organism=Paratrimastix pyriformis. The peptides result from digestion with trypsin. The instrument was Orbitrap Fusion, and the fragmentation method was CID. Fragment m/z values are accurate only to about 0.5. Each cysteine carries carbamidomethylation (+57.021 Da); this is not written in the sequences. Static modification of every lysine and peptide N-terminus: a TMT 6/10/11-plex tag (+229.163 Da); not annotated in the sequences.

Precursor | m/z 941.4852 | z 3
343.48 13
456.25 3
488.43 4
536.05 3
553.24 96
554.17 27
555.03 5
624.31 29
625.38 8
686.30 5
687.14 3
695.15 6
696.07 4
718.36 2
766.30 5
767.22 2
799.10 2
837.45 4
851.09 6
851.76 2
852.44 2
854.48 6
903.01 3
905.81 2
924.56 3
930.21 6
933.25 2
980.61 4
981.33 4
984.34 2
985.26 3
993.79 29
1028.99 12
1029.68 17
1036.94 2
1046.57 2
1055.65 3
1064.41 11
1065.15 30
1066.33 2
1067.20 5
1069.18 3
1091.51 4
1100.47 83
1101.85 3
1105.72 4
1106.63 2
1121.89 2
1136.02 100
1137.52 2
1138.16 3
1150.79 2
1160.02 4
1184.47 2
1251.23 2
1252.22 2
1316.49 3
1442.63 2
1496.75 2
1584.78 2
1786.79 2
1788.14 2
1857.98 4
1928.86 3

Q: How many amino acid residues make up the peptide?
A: 24 residues.

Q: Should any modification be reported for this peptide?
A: No modifications to list.

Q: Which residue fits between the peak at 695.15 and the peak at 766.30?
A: Spacing 71.15 -> alanine (A), residue mass 71.04.

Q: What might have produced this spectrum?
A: IPFVFFSGQDEVDQFAAAAPPPSR [confident, 99%]

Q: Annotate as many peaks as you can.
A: y4 456.25; y5 553.24; y6 624.31; y7 695.15; y8 766.30; y9 837.45; y20²⁺ 1069.18; b4 686.30; b6 980.61; b11 1496.75; b15²⁺ 993.79; b16²⁺ 1028.99; b17²⁺ 1064.41; b18²⁺ 1100.47; b19²⁺ 1136.02; b17-H2O²⁺ 1055.65; b4²⁺ or b1 343.48; y5+i 554.17; y6+i 625.38; b4+i 687.14; y8+i 767.22

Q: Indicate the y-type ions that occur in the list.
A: y4, y5, y6, y7, y8, y9 and y20.

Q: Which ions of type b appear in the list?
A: b4, b6, b11, b15, b16, b17, b18 and b19.

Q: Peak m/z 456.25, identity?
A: Peak at m/z 456.25, assigned y4: the last 4 residues (PPSR), charge 1+.

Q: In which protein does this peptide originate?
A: GTPase LSG1-2 (PAPYR_4945, A0ABQ8UIU6), residues 287 to 310.